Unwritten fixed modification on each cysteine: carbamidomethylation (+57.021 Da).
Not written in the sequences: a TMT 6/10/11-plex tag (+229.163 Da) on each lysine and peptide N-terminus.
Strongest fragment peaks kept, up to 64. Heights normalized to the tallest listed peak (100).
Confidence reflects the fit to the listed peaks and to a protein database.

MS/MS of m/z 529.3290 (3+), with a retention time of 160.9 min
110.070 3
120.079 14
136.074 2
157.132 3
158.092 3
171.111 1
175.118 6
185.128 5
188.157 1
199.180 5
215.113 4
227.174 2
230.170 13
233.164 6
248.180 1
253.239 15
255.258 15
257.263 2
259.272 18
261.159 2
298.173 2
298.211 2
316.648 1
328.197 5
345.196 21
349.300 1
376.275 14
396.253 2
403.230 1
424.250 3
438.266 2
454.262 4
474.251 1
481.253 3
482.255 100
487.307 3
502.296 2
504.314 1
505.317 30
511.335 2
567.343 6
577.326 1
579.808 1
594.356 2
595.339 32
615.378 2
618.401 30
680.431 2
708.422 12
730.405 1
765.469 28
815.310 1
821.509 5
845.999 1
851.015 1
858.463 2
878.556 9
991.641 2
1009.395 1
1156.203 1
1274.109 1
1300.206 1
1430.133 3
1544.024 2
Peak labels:
- Imm-H, 110.070
- Imm-F, 120.079
- internal IL-CO, 199.180
- internal IL, 227.174
- cleaved tag, 230.170
- internal LF-CO, 233.164
- internal LF, 261.159
- b3++, 298.173
- b1+, 345.196
- y1+, 376.275
- a2+, 454.262
- b2+, 482.255
- y2-H2O+, 487.307
- y2+, 505.317
- a3+, 567.343
- b3-H2O+, 577.326
- b3+, 595.339
- y3+, 618.401
- a4+, 680.431
- b4+, 708.422
- y4+, 765.469
- b5+, 821.509
- y5+, 878.556
- y6+, 991.641
Ranked matches:
- N(deam)HILLFLEK 0.99
Modifications: deamidation on N1 | Elemental formula: C70[13C]8H126N14[15N]2O18 | Theoretical neutral mass: 1584.9645 Da | Precursor error: +0.4 ppm | Share of listed intensity explained: 74% | Bonds covered: 8 of 8 | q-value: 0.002 | Residues the ladder does not order: none

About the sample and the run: The sample under study is from Mytilus galloprovincialis. Experimental condition: run type: fraction series; material: gills; mixed conditions: control, solvent control (acetone) and TDCPP 10 µg/L at 7 and 28 days; extract: high pH reversed-phase peptide fraction; fraction: fraction 6. Digestion protease: trypsin. These spectra were measured on LTQ Orbitrap Elite.